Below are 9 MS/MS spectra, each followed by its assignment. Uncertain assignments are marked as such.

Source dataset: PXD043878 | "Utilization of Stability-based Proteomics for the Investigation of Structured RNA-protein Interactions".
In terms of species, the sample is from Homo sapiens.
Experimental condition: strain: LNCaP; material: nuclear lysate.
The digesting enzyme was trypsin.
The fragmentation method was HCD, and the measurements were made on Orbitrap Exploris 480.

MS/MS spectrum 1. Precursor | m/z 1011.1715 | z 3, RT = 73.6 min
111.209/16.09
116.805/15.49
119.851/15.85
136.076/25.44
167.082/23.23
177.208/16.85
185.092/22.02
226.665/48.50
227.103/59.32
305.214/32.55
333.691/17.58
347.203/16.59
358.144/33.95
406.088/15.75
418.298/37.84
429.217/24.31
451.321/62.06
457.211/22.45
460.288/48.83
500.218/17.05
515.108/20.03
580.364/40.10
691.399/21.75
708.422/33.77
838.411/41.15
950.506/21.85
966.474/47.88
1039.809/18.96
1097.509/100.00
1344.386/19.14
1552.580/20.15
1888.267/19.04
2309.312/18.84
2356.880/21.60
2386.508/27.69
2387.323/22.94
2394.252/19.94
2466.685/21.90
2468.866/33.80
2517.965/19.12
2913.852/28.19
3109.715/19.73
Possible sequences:
1. [+304.2071]-ESTSEQMPSFPEMVYYIQEK[+304.2071], probability 90%
Precursor mass error: +2.5 ppm
Cleavages seen: 6 of 19
Observed mass: 3030.493 Da
Assigned peaks: 136.076 = immonium Y | 305.214 = intact tag | 358.144 = int PEM | 429.217 = int PSFP | 451.321 = y1+ | 457.211 = int PEMV | 580.364 = y2+ | 691.399 = y3-NH3+ | 708.422 = y3+ | 838.411 = b5+ | 966.474 = b6+ | 1097.509 = b7+

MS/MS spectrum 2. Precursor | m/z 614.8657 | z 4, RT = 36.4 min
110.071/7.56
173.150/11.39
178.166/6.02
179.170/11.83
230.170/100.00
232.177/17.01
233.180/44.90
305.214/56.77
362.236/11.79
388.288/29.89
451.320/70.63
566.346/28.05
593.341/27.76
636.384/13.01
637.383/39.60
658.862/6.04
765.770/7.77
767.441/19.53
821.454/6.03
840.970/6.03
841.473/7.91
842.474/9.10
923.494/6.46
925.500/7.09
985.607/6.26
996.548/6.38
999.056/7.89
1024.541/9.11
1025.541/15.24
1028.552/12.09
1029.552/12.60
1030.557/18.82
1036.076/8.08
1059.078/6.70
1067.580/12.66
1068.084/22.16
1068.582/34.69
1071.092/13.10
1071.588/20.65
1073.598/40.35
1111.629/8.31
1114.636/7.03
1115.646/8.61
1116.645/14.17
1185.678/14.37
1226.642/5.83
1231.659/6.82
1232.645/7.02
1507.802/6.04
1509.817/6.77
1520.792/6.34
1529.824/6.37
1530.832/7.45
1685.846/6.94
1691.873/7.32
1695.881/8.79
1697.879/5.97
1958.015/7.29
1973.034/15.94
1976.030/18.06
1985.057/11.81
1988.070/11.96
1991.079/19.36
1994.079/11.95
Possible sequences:
1. [+304.2071]-GK[+304.2071]FEDMAK[+304.2071]ADK[+304.2071], probability 99%
Precursor mass error: +3.5 ppm
Cleavages seen: 6 of 10
Observed mass: 2455.434 Da
Assigned peaks: 305.214 = intact tag | 362.236 = b1+ | 451.320 = y1+ | 566.346 = y2+ | 593.341 = b5++ | 636.384 = y6++ | 637.383 = y3+ | 658.862 = b6++ | 1185.678 = b5+

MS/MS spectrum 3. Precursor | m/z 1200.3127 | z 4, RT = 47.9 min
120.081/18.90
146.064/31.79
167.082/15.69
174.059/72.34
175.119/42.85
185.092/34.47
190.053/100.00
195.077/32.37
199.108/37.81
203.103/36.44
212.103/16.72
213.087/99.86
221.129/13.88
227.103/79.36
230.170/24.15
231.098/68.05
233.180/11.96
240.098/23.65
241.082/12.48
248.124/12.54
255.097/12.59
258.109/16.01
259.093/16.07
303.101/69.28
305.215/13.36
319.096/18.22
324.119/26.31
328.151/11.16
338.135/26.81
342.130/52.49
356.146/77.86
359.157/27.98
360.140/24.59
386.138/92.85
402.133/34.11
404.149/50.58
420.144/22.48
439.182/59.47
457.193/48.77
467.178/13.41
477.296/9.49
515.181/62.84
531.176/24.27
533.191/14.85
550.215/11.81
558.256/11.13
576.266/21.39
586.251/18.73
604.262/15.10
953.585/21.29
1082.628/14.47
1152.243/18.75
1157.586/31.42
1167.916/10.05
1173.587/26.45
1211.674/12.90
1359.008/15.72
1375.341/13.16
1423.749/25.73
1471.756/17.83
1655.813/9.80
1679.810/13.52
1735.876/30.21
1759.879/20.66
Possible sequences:
1. [+42.0106]-M[+15.9949]ETEQPEETFPNTETNGEFGK[+304.2071]RPAEDMEEEQAFK[+304.2071]R, probability 55%
2. [+42.0106]-METEQPEETFPNTETNGEFGK[+304.2071]RPAEDM[+15.9949]EEEQAFK[+304.2071]R, probability 35%
The doubt is over which residue is modified.
Observed mass: 4797.222 Da
Assigned peaks under the best match: 120.081 = immonium F | 175.119 = y1+ | 190.053 = b1+ | 255.097 = b2-CH4SO+ | 305.215 = intact tag | 319.096 = b2+ | 356.146 = b3-CH4SO+ | 402.133 = b3-H2O+ | 420.144 = b3+ | 477.296 = y5++ | 531.176 = b4-H2O+ | 953.585 = y5+ | 1082.628 = y6+ | 1173.587 = y25+++ | 1211.674 = y7+ | 1471.756 = y9+ | 1759.879 = y25++

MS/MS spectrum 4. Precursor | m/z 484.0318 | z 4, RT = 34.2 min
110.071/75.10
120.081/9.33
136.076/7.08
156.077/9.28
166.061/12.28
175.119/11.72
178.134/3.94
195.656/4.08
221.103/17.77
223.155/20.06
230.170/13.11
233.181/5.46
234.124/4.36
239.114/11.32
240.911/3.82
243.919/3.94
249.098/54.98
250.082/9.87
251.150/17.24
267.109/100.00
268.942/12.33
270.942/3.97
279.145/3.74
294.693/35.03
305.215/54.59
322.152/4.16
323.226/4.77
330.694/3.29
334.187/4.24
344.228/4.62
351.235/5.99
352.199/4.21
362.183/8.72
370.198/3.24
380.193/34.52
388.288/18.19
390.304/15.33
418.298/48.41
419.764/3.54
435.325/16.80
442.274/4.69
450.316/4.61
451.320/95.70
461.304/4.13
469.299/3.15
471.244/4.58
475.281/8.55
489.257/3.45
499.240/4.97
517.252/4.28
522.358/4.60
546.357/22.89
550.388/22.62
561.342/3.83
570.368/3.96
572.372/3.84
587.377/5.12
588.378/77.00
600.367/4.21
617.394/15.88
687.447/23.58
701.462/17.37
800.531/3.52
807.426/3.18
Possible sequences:
1. [+304.2071]-LQAMM[+15.9949]THLHVK[+304.2071], probability 55%
2. [+304.2071]-LQAM[+15.9949]MTHLHVK[+304.2071], probability 45%
The doubt is over which residue is modified.
Observed mass: 1932.098 Da
Assigned peaks under the best match: 110.071 = immonium H | 305.215 = intact tag | 334.187 = int THL-H2O | 344.228 = y3++ | 352.199 = int THL | 390.304 = a1+ | 418.298 = b1+ | 451.320 = y1+ | 469.299 = y5++ | 489.257 = int THLH | 546.357 = b2+ | 550.388 = y2+ | 600.367 = b3-NH3+ | 617.394 = b3+ | 687.447 = y3+ | 800.531 = y4+

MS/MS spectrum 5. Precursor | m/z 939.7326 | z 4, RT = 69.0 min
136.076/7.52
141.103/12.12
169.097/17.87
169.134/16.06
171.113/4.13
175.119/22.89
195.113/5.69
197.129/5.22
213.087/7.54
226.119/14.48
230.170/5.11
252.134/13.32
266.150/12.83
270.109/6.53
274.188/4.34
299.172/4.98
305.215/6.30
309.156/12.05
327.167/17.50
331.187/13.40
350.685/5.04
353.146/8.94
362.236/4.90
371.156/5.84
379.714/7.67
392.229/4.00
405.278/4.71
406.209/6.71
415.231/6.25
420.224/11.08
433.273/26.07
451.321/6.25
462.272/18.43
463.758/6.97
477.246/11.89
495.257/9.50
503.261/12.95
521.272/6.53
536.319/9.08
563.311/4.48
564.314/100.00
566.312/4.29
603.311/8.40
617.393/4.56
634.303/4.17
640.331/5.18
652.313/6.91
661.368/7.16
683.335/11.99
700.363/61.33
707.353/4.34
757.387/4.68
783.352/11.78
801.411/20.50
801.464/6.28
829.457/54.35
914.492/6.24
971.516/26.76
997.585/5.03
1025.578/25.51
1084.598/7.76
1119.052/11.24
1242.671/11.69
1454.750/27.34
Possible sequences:
1. [+304.2071]-GAMPPAPVPAGTPAPPGPATMMPDGTLGLTPPTTER, probability 90%
Precursor mass error: -1.2 ppm
Cleavages seen: 16 of 35
Observed mass: 3754.901 Da
Assigned peaks: 141.103 = int PA-CO | 169.097 = int PA | 169.134 = int PV-CO | 171.113 = int LG | 175.119 = y1+ | 195.113 = int PP | 197.129 = int PV | 213.087 = int PD | 226.119 = int PAG | 252.134 = int PPG | 266.150 = int PPA | 270.109 = int PDG | 305.215 = intact tag | 327.167 = int PAGT | 350.685 = y6++ | 362.236 = b1+ | 371.156 = int PDGT | 405.278 = a2+ | 420.224 = int PAPPG | 433.273 = b2+ | 462.272 = int PPAPV | 495.257 = int PAGTPA | 521.272 = int PPGPAT | 536.319 = a3+ | 564.314 = b3+ | 603.311 = y5+ | 661.368 = b4+ | 683.335 = y6-NH3+ | 700.363 = y6+ | 801.411 = y7+ | 801.464 = a6+ | 829.457 = b6+ | 914.492 = y8+ | 971.516 = y9+ | 997.585 = a8+ | 1025.578 = b8+ | 1084.598 = y10+ | 1119.052 = y22++ | 1242.671 = y12+ | 1454.750 = y14+

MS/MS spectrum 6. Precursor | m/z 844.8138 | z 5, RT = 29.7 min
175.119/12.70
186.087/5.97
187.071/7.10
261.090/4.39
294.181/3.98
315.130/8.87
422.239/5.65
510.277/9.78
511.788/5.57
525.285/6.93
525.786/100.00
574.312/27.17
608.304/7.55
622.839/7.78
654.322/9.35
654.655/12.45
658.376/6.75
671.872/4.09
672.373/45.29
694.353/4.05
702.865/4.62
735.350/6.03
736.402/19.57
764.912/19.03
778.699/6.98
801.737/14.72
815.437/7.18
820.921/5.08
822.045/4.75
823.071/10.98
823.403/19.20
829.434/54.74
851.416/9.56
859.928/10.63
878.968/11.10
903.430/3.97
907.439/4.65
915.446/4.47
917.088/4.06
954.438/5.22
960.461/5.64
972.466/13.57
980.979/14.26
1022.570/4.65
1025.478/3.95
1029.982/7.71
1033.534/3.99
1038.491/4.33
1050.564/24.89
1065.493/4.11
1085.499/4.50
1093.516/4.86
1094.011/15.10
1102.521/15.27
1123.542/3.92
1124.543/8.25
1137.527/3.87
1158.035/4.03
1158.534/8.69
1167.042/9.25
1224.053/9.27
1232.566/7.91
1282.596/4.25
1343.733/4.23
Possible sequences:
1. [+304.2071]-RPQYSNPPVQGEVMEGADNQGAGEQGRPVRQNMYR, probability 90%
Precursor mass error: -0.8 ppm
Cleavages seen: 15 of 34
Observed mass: 4219.033 Da
Assigned peaks: 175.119 = y1+ | 186.087 = int QG | 187.071 = int GE | 261.090 = int ME | 294.181 = int PPV | 315.130 = int QGE | 422.239 = int PPVQ | 525.786 = b6++ | 574.312 = b7++ | 608.304 = int PPVQGE | 622.839 = b8++ | 654.322 = y17+++ | 654.655 = y17+++ 13C | 672.373 = b9++ | 694.353 = y11-NH3++ | 702.865 = y11++ | 735.350 = y20+++ | 736.402 = b10++ | 764.912 = b11++ | 820.921 = b12-NH3++ | 822.045 = y22+++ | 829.434 = b12++ | 851.416 = y15-NH3++ | 859.928 = y15++ | 878.968 = b13++ | 915.446 = y16-NH3++ | 917.088 = y25+++ | 972.466 = y17-NH3++ | 980.979 = y17++ | 1022.570 = a6+ | 1029.982 = y18-NH3++ | 1033.534 = b6-NH3+ | 1038.491 = y18++ | 1050.564 = b6+ | 1065.493 = y19-NH3++ | 1093.516 = y20-H2O++ | 1094.011 = y20-NH3++ | 1102.521 = y20++ | 1158.035 = y21-H2O++ | 1158.534 = y21-NH3++ | 1167.042 = y21++ | 1224.053 = y22-NH3++ | 1232.566 = y22++ | 1343.733 = b9+

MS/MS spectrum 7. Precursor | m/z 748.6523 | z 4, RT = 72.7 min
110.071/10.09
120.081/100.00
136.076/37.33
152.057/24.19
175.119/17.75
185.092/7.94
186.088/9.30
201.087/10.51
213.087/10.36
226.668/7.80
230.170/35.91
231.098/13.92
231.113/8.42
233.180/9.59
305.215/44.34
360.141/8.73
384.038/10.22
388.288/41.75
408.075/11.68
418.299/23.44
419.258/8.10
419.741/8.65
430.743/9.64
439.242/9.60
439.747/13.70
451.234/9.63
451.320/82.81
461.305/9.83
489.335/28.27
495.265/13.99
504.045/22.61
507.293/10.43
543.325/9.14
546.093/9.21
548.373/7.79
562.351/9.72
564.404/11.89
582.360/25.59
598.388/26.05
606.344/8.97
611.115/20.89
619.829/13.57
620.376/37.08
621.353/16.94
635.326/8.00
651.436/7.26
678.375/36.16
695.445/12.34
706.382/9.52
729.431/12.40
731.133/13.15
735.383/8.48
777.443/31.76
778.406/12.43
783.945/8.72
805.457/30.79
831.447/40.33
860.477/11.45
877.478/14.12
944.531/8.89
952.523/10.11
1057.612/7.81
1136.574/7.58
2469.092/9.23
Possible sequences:
1. [+304.2071]-NTTGVTEEALK[+304.2071]EFSM[+15.9949]MFK[+304.2071], probability 90%
Precursor mass error: -3.8 ppm
Cleavages seen: 8 of 17
Observed mass: 2990.580 Da
Assigned peaks: 120.081 = immonium F | 305.215 = intact tag | 360.141 = int TEE | 419.258 = b1+ | 451.320 = y1+ | 598.388 = y2+ | 621.353 = b3+ | 678.375 = b4+ | 729.431 = y3+ | 777.443 = b5+ | 860.477 = b6-H2O+ | 1136.574 = b8+

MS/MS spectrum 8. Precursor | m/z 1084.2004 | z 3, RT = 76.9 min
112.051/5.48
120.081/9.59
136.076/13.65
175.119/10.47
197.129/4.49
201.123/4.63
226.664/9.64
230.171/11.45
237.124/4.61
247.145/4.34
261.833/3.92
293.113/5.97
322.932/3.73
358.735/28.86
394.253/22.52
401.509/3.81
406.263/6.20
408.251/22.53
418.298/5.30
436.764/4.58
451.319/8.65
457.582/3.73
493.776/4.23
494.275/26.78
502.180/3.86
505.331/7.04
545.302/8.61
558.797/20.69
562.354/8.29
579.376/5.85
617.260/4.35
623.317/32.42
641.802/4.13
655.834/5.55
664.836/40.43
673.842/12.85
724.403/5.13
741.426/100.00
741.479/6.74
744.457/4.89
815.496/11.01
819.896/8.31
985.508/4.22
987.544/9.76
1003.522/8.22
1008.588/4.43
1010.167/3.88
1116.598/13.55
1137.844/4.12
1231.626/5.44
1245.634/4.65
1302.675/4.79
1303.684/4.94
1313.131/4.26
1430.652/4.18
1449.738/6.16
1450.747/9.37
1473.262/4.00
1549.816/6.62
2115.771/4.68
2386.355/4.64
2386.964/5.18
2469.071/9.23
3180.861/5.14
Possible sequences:
1. [+304.2071]-TVGM[+15.9949]VAGDEETYEVFADLFDPVIQER, probability 90%
Precursor mass error: +2.5 ppm
Cleavages seen: 11 of 25
Observed mass: 3249.579 Da
Assigned peaks: 120.081 = immonium F | 136.076 = immonium Y | 175.119 = y1+ | 406.263 = b1+ | 505.331 = b2+ | 545.302 = y4+ | 562.354 = b3+ | 724.403 = y6-NH3+ | 741.426 = y6+ | 744.457 = b5-CH4SO+ | 815.496 = b6-CH4SO+ | 985.508 = y8-H2O+ | 987.544 = b8-CH4SO+ | 1003.522 = y8+ | 1116.598 = y9+ | 1231.626 = y10+ | 1245.634 = b10-CH4SO+ | 1302.675 = y11+ | 1303.684 = y11+ 13C | 1449.738 = y12+ | 1450.747 = y12+ 13C

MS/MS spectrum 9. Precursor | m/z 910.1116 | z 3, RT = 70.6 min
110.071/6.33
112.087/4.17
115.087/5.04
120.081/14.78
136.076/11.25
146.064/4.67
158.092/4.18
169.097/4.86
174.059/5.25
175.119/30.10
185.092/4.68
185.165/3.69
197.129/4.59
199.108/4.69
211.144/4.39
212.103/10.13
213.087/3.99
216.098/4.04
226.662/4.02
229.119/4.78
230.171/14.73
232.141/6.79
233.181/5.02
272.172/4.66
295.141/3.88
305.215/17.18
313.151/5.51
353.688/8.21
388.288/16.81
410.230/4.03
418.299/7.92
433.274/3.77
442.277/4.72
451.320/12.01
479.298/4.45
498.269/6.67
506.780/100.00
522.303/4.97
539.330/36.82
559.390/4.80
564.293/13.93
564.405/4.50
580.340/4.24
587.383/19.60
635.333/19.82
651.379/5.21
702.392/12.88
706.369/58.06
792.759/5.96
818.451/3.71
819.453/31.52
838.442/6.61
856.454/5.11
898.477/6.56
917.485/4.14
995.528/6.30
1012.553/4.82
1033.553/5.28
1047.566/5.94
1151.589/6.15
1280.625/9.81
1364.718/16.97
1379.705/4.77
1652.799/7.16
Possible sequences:
1. [+42.0106]-MDPNTIIEALRGTM[+15.9949]DPALREAAER, probability 55%
2. [+42.0106]-M[+15.9949]DPNTIIEALRGTMDPALREAAER, probability 5%
The doubt is over which residue is modified.
Observed mass: 2727.313 Da
Assigned peaks under the best match: 112.087 = immonium R-NH3 | 146.064 = a1+ | 158.092 = y1-NH3+ | 174.059 = b1+ | 175.119 = y1+ | 295.141 = int PNT-H2O | 313.151 = int PNT | 498.269 = y9-NH3++ | 506.780 = y9++ | 564.293 = y10++ | 898.477 = y8-NH3+ | 995.528 = y9-NH3+ | 1012.553 = y9+ | 1652.799 = b15-CH4SO+